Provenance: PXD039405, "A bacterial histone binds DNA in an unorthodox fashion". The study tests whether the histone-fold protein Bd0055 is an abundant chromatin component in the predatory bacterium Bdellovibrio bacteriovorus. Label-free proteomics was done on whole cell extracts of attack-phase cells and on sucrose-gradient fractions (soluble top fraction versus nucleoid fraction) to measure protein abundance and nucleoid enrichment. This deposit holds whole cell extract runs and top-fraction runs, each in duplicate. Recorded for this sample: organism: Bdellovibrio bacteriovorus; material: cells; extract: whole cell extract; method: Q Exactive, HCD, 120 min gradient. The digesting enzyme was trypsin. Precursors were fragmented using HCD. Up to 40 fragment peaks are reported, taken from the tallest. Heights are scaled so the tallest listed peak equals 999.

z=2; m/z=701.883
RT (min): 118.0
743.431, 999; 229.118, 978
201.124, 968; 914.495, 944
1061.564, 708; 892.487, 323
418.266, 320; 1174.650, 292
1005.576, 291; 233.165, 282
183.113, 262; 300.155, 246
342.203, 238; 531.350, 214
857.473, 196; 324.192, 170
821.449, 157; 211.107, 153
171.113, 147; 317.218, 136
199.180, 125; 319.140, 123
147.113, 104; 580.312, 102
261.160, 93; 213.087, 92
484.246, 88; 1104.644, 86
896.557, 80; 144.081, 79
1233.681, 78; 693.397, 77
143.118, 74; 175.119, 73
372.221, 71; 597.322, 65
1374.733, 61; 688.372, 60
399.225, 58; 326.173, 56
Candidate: EVLFGNPDITGIK
Assignment confidence: 99%
PTMs: none
Formula: C64H103N15O20
Calculated mass: 1401.7504 Da
Share of listed intensity explained: 77%
Cleavages seen: 9 of 12
Protein match: Dipeptidyl anminopeptidase (B9G79_06675, A0A1Z3N727)
Protein's organism: Bdellovibrio bacteriovorus
Residues the ladder does not order: E1-V2, P7-D8, G11-I12
What each peak is:
  143.118 int GI-CO
  147.113 y1
  171.113 int GI
  201.124 a2
  211.107 b2-H2O
  213.087 int PD
  229.118 b2
  233.165 int LF-CO
  261.160 int LF
  317.218 y3
  319.140 int FGN
  324.192 b3-H2O
  326.173 int PDI
  342.203 b3
  372.221 y7++
  418.266 y4
  531.350 y5
  597.322 int PDITGI
  743.431 y7
  857.473 y8
  914.495 y9
  1061.564 y10
  1174.650 y11